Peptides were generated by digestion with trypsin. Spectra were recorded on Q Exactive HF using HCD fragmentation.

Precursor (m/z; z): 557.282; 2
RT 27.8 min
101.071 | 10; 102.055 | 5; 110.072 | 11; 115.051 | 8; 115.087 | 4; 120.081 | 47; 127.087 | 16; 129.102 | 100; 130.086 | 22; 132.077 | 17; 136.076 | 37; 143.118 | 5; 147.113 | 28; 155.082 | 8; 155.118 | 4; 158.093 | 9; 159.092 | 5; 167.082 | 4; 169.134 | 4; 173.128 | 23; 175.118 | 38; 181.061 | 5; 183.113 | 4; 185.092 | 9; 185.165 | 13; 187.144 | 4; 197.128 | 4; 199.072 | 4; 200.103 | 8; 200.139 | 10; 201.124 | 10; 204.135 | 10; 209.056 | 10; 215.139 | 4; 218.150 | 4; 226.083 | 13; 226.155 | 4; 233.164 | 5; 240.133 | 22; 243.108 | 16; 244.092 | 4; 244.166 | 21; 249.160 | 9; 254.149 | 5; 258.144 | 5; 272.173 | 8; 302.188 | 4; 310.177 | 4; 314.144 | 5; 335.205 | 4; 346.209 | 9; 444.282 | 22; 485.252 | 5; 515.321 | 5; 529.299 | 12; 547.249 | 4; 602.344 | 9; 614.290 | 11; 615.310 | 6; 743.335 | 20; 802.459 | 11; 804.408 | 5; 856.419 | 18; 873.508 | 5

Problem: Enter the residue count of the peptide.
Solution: It contains 8 residues.

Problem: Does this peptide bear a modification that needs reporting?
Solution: Nope.

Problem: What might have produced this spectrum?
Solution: EKLEEFYR (confident)

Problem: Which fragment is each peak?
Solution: {"102.055": "a1", "120.081": "imm(F)", "136.076": "imm(Y)", "158.093": "y1-NH3", "175.118": "y1", "240.133": "b2-H2O", "258.144": "b2", "485.252": "y3", "614.290": "y4", "743.335": "y5", "856.419": "y6"}

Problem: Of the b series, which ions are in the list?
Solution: b2.